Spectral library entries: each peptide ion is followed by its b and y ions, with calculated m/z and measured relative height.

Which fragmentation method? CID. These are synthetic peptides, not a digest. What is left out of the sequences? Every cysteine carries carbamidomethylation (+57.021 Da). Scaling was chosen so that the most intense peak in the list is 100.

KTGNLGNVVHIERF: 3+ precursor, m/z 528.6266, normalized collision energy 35
166.0863	2.00 "y1"
286.1635	1.00 "b6^2+"
322.1874	5.00 "y2"
343.1850	1.00 "b7^2+"
351.1901	37.01 "y5^2+"
392.7192	5.00 "b8^2+"
401.2143	10.00 "b4"
450.2585	4.00 "y7^2+"
451.2299	16.00 "y3"
507.2800	4.00 "y8^2+"
510.7829	17.00 "b10^2+"
514.2984	3.00 "b5"
535.7907	6.00 "y9^2+"
564.3140	28.00 "y4"
567.3250	5.00 "b11^2+"
592.3328	8.00 "y10^2+"
631.8462	2.00 "b12^2+"
649.3542	8.00 "y11^2+"
677.8649	26.00 "y12^2+"
685.3628	8.00 "b7"
701.3729	60.99 "y5"
709.8968	5.00 "b13^2+"
728.3888	100.00 "y13^2+"
784.4312	18.01 "b8"
800.4413	15.00 "y6"
883.4996	14.00 "b9"
899.5098	3.00 "y7"
1013.5527	2.00 "y8"
1070.5741	4.00 "y9"

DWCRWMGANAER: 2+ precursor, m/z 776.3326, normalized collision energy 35
489.2416	1.00 "y4"
560.2787	1.00 "y5"
617.3002	7.00 "y6"
618.2453	4.00 "b4"
624.7555	2.00 "b10^2+"
625.7795	3.00 "y10^2+"
718.8192	100.00 "y11^2+"
748.3406	9.00 "y7"
934.4200	8.00 "y8"
935.3651	6.00 "b6"
992.3865	1.00 "b7"
1063.4237	1.00 "b8"
1177.4666	2.00 "b9"
1248.5037	1.00 "b10"
1377.5463	7.00 "b11"

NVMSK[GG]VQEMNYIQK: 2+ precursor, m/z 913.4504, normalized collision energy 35
275.1714	6.00 "y2"
345.1591	8.00 "b3"
388.2554	23.00 "y3"
432.1911	4.00 "b4"
451.2317	1.00 "b7^2+"
551.3188	22.00 "y4"
581.2732	2.00 "b9^2+"
638.2947	4.00 "b10^2+"
665.3617	41.99 "y5"
674.3290	18.99 "b5"
697.8585	13.00 "y10^2+"
719.8263	10.00 "b11^2+"
741.3745	33.01 "y11^2+"
773.3975	45.00 "b6"
776.3683	5.00 "b12^2+"
796.4022	73.00 "y6"
806.8947	83.01 "y12^2+"
840.3976	12.00 "b13^2+"
856.4290	83.98 "y13^2+"
901.4560	21.00 "b7"
925.4448	60.99 "y7"
1030.4987	23.00 "b8"
1053.5034	100.00 "y8"
1152.5718	75.98 "y9"
1161.5391	34.01 "b9"
1275.5820	22.00 "b10"
1394.7097	18.01 "y10"
1438.6454	23.00 "b11"
1481.7417	31.01 "y11"
1551.7294	26.00 "b12"
1612.7822	15.00 "y12"
1679.7880	13.00 "b13"

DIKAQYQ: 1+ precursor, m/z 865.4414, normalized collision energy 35
310.1397	9.00 "y2"
428.2504	18.01 "b4"
438.1983	3.00 "y3"
509.2354	7.00 "y4"
556.3090	37.01 "b5"
637.3304	37.99 "y5"
719.3723	100.00 "b6"
750.4145	38.99 "y6"

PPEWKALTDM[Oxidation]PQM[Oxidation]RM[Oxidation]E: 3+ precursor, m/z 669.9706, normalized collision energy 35
324.1554	3.03 "b3"
363.6491	3.03 "y5^2+"
411.7291	9.09 "b7^2+"
412.1755	75.78 "y6^2+"
451.1969	15.15 "y3"
462.2529	9.09 "b8^2+"
485.6932	27.27 "y7^2+"
510.2347	21.22 "b4"
519.7664	96.97 "b9^2+"
543.2067	9.09 "y8^2+"
593.7305	36.35 "y9^2+"
598.2324	33.33 "y4"
638.3297	54.54 "b5"
641.8105	6.06 "b11^2+"
650.2725	24.24 "y10^2+"
685.7911	6.06 "y11^2+"
705.8397	6.06 "b12^2+"
709.3668	9.09 "b6"
726.2909	12.12 "y5"
749.8386	9.09 "y12^2+"
779.3574	12.12 "b13^2+"
822.4509	12.12 "b7"
823.3437	100.00 "y6"
842.8782	18.18 "y13^2+"
857.4080	12.12 "b14^2+"
907.3995	30.30 "y14^2+"
923.4985	12.12 "b8"
930.9257	12.12 "b15^2+"
955.9259	60.60 "y15^2+"
970.3791	39.40 "y7"
1038.5255	21.22 "b9"
1085.4060	6.06 "y8"
1185.5609	15.15 "b10"
1186.4537	12.12 "y9"

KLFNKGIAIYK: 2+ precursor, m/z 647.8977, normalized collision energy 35
242.1863	7.00 "b2"
304.1943	1.00 "y5^2+"
310.1761	56.01 "y2"
332.7050	2.00 "y6^2+"
344.7107	1.00 "b6^2+"
389.2547	9.00 "b3"
396.7525	1.00 "y7^2+"
401.2527	3.00 "b7^2+"
423.2602	15.00 "y3"
436.7713	5.00 "b8^2+"
453.7740	4.00 "y8^2+"
493.3133	4.00 "b9^2+"
494.2973	32.01 "y4"
503.2976	9.00 "b4"
527.3082	31.01 "y9^2+"
574.8450	12.00 "b10^2+"
583.8502	56.01 "y10^2+"
607.3813	7.00 "y5"
631.3926	40.99 "b5"
664.4028	42.99 "y6"
688.4141	8.00 "b6"
792.4978	4.00 "y7"
801.4981	33.01 "b7"
872.5353	26.00 "b8"
906.5407	25.00 "y8"
985.6193	100.00 "b9"
1053.6091	52.00 "y9"
1148.6826	40.99 "b10"
1166.6932	52.00 "y10"